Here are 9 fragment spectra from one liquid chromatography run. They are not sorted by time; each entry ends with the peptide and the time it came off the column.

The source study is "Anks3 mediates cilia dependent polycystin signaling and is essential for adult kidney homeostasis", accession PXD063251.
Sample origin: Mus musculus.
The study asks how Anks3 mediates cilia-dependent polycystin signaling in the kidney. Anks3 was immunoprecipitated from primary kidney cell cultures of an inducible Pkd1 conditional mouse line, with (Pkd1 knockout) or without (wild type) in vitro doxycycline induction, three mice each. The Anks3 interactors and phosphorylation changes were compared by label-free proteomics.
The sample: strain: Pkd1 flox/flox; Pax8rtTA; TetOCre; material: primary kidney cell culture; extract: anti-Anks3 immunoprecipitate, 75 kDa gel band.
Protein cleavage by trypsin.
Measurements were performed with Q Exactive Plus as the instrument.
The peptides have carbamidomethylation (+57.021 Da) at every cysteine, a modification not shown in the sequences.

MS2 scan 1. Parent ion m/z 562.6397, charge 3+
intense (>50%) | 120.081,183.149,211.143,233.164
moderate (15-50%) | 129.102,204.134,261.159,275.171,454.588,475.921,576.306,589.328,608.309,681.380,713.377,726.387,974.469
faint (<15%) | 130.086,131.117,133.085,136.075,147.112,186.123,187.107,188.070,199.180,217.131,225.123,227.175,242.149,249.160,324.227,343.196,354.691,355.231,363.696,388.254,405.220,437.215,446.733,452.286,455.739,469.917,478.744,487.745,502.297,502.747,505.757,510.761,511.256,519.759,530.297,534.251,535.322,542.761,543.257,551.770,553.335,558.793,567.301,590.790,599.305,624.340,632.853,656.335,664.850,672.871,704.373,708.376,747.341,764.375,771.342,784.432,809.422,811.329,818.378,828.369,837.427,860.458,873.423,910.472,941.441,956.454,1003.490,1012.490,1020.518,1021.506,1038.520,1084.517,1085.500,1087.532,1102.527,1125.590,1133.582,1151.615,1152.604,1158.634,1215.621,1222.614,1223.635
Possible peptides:
1. LFPLIQTM(ox)HSNLAGK	very strong
Ion assignments:
120.081: Imm-F
233.164: a2
183.149: internal PL-CO
211.143: internal PL
204.134: y2
608.309: y11^2+
475.921: y13^3+
713.377: y13^2+
576.306: y11-CH4SO^2+
275.171: y3
129.102: y1-H2O
974.469: y9
681.380: y13-CH4SO^2+
726.387: y7
589.328: y6
261.159: b2
543.257: y10-NH3^2+
910.472: y9-CH4SO
664.850: y12^2+
324.227: internal PLI
147.112: y1
632.853: y12-CH4SO^2+
542.761: y10-H2O^2+
1102.527: y10
809.422: y8-CH4SO
199.180: internal LI-CO
130.086: y1-NH3
1151.615: y11-CH4SO
186.123: y2-H2O
551.770: y10^2+
452.286: internal PLIQ
242.149: internal IQ
1085.500: y10-NH3
599.305: y11-H2O^2+
502.297: y5
363.696: y7^2+
388.254: y4
1215.621: y11
873.423: y8
704.373: y13-H2O^2+
656.335: y12-NH3^2+
227.175: internal LI
553.335: internal PLIQT
956.454: y9-H2O
355.231: internal LIQ
343.196: internal IQT
1084.517: y10-H2O
187.107: y2-NH3
354.691: y7-H2O^2+
708.376: y7-H2O
437.215: y8^2+
RT: 100.1 min

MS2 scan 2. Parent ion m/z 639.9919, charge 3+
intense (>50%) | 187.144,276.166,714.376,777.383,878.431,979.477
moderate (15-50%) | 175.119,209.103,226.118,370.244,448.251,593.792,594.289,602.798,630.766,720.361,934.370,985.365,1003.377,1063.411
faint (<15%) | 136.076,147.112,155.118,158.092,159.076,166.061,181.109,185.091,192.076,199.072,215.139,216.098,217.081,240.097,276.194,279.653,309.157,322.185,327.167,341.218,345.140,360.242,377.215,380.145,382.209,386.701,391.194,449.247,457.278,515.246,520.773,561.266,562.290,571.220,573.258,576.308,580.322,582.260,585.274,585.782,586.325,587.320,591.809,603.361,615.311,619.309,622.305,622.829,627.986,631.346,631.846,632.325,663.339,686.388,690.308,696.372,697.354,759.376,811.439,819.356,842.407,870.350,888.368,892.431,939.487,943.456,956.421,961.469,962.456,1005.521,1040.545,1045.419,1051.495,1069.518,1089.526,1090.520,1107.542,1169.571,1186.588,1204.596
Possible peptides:
1. KAAVSEQPQTTGGSQATTR	very strong
Ion assignments:
777.383: y8
276.166: y2
979.477: y10
714.376: b7
878.431: y9
226.118: internal QP
720.361: y7
175.119: y1
370.244: b4
602.798: y12^2+
594.289: y12-NH3^2+
448.251: y4
593.792: y12-H2O^2+
586.325: b6
697.354: b7-NH3
663.339: y6
345.140: internal SEQ
377.215: y3
939.487: b9
576.308: y5
217.081: internal SE
309.157: internal PQT-H2O
327.167: internal PQT
696.372: b7-H2O
1204.596: y12
562.290: b11-H2O^2+
1107.542: y11
1186.588: y12-H2O
1090.520: y11-NH3
759.376: y8-H2O
216.098: internal SQ
1040.545: b10
961.469: y10-H2O
520.773: b10^2+
159.076: internal TG
199.072: internal SE-H2O
619.309: b13-H2O^2+
158.092: y1-NH3
962.456: y10-NH3
1089.526: y11-H2O
279.653: y5-H2O^2+
457.278: b5
RT: 28.3 min

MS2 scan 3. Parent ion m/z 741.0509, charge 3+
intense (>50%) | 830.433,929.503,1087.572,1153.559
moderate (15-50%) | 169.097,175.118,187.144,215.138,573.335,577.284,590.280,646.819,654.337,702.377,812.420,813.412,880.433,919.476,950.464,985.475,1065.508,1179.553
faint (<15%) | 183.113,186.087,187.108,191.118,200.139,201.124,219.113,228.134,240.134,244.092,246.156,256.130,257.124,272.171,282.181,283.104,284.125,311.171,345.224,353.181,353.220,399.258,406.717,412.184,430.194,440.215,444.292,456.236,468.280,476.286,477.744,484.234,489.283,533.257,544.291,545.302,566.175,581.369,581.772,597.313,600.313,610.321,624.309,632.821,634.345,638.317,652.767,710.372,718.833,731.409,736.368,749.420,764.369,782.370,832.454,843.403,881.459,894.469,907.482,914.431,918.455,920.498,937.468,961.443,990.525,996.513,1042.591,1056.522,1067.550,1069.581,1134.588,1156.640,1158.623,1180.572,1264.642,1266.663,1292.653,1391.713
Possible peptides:
1. FAGAHLGPEGQNLVQEEVVAR	very strong
Ion assignments:
830.433: y7
929.503: y8
702.377: y6
175.118: y1
573.335: y5
813.412: y7-NH3
1179.553: b12
646.819: b13^2+
880.433: b9
590.280: b12^2+
812.420: y7-H2O
1065.508: b11
654.337: b7
444.292: y4
246.156: y2
345.224: y3
597.313: b6
191.118: a2
406.717: y7-H2O^2+
219.113: b2
1156.640: y10
581.772: b12-NH3^2+
1292.653: b13
634.345: y11-NH3^2+
1042.591: y9
186.087: internal GQ
484.234: b5
228.134: internal NL
1266.663: y11-H2O
533.257: b11^2+
638.317: b13-NH3^2+
200.139: internal NL-CO
456.236: a5
1264.642: a13
412.184: internal PEGQ
1391.713: b14
284.125: internal GPE
RT: 100.8 min

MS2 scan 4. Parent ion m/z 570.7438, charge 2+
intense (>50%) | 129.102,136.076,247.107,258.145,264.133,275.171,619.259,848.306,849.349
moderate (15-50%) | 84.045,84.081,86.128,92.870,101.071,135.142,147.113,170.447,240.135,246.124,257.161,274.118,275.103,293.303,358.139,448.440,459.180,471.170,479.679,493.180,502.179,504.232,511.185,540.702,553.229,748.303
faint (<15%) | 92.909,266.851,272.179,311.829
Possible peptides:
1. QYTEDNDQK	very strong
Ion assignments:
258.145: y2-NH3
129.102: y1-H2O
849.349: y7
275.171: y2
848.306: b7-H2O
136.076: Imm-Y
619.259: y5
264.133: a2
257.161: y2-H2O
84.045: Imm-E-H2O
748.303: y6
101.071: a1
274.118: b2-H2O
275.103: b2-NH3
147.113: y1
504.232: y4
RT: 18.9 min

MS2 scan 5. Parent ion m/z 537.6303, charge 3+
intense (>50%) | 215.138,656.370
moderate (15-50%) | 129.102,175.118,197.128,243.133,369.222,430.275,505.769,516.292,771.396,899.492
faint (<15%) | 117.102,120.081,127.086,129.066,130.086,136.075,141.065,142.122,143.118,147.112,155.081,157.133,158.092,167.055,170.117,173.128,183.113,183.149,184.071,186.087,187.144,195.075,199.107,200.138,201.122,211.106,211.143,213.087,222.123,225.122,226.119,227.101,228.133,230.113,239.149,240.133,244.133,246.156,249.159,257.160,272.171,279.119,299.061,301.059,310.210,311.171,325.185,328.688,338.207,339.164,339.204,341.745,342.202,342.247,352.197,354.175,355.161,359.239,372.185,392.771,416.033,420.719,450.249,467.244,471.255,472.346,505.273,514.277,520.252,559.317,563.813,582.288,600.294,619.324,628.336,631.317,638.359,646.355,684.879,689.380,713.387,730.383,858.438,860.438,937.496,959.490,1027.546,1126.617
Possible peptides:
1. EIIEVQKDPEALAR	very strong
Ion assignments:
656.370: y6
215.138: a2
243.133: b2
430.275: y4
771.396: y7
175.118: y1
899.492: y8
505.769: y9-NH3^2+
505.273: y9-H2O^2+
228.133: internal VQ
563.813: y10^2+
328.688: y6^2+
359.239: y3
628.336: y11^2+
619.324: y11-H2O^2+
559.317: y5
338.207: b3-H2O
684.879: y12^2+
471.255: internal VQKD
467.244: b4-H2O
450.249: y8^2+
225.122: b2-H2O
257.160: internal QK
342.202: internal IEV
514.277: y9^2+
937.496: b8-H2O
199.107: internal PE-CO
246.156: y2
1027.546: y9
200.138: internal VQ-CO
227.101: internal PE
1126.617: y10
372.185: internal QKD
158.092: y1-NH3
638.359: y6-H2O
213.087: internal DP
RT: 74.6 min

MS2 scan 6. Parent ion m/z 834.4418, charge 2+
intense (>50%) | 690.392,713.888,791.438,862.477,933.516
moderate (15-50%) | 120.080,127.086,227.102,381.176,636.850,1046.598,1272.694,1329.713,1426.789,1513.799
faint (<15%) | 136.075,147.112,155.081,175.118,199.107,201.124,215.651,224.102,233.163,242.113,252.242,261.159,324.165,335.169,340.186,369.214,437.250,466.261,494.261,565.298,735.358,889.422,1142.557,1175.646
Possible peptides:
1. GPSPGPELAATPASIFR	very strong
Ion assignments:
713.888: y14^2+
933.516: y9
862.477: y8
690.392: y6
791.438: y7
1046.598: y10
227.102: internal PE
1329.713: y13
381.176: internal PGPE
1272.694: y12
120.080: Imm-F
1513.799: y15
127.086: a2
636.850: y12^2+
155.081: b2
261.159: internal IF
1175.646: y11
494.261: internal PGPEL
565.298: internal PGPELA
233.163: internal IF-CO
340.186: internal PEL
175.118: y1
242.113: b3
201.124: internal SI
224.102: b3-H2O
369.214: internal PASI
199.107: internal TP
RT: 119.7 min

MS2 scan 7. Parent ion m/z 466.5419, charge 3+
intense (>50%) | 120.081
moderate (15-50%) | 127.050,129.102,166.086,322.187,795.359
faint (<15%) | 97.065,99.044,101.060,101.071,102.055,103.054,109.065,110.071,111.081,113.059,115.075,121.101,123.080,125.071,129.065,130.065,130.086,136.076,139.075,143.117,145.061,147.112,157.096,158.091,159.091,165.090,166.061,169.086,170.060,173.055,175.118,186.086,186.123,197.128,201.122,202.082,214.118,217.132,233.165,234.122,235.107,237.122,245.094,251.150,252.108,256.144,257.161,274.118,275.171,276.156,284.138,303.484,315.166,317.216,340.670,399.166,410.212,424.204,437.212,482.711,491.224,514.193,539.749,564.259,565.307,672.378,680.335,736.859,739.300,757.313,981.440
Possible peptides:
1. GDFPWDDKDFR	very strong
Ion assignments:
120.081: Imm-F
322.187: y2
795.359: y6
539.749: y8^2+
981.440: y7
256.144: internal PW-CO
491.224: y7^2+
680.335: y5
159.091: Imm-W
565.307: y4
399.166: b4-H2O
284.138: internal PW
175.118: y1
173.055: b2
145.061: a2
482.711: y7-NH3^2+
757.313: internal PWDDKD
437.212: y3
514.193: internal PWDD
340.670: y5^2+
158.091: y1-NH3
RT: 102.2 min

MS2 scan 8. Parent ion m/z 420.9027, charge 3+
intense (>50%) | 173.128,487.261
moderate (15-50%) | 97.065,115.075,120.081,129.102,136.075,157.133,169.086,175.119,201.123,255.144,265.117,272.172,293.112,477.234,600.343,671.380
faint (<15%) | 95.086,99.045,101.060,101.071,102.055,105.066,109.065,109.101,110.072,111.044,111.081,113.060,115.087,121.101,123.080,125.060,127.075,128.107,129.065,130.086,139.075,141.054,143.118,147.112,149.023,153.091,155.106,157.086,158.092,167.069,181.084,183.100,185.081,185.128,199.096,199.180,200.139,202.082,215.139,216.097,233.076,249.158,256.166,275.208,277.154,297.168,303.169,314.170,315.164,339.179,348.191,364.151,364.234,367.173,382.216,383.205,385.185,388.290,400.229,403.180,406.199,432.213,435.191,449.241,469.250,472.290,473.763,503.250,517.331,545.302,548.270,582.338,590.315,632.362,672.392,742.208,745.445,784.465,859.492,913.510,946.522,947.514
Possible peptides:
1. AIYELAISQPR	very strong
Ion assignments:
487.261: y4
136.075: Imm-Y
157.133: a2
272.172: y2
600.343: y5
255.144: y2-NH3
477.234: b4
175.119: y1
671.380: y6
185.128: b2
406.199: internal IYE
784.465: y7
400.229: y3
348.191: b3
590.315: b5
102.055: Imm-E
314.170: internal ELA
469.250: y4-H2O
913.510: y8
101.071: Imm-Q
449.241: a4
582.338: y5-H2O
382.216: y3-H2O
383.205: y3-NH3
158.092: y1-NH3
RT: 94.0 min

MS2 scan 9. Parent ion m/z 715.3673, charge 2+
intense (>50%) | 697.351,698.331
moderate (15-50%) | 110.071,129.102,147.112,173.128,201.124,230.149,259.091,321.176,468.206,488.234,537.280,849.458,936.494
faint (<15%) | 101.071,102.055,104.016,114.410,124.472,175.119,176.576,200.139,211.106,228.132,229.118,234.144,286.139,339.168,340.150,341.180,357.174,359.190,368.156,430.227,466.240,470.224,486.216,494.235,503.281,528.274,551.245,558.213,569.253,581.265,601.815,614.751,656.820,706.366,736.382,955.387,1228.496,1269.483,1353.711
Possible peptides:
1. VEGAHSLSAASVSSK	very strong
Ion assignments:
201.124: a2
321.176: y3
936.494: y10
129.102: y1-H2O
147.112: y1
849.458: y9
537.280: y11^2+
110.071: Imm-H
359.190: internal SLSA
234.144: y2
736.382: y8
656.820: y14-H2O^2+
494.235: b5
357.174: b4
706.366: prec-H2O^2+
339.168: b4-H2O
528.274: y11-H2O^2+
466.240: a5
581.265: b6
229.118: b2
211.106: b2-H2O
286.139: b3
102.055: Imm-E
RT: 40.3 min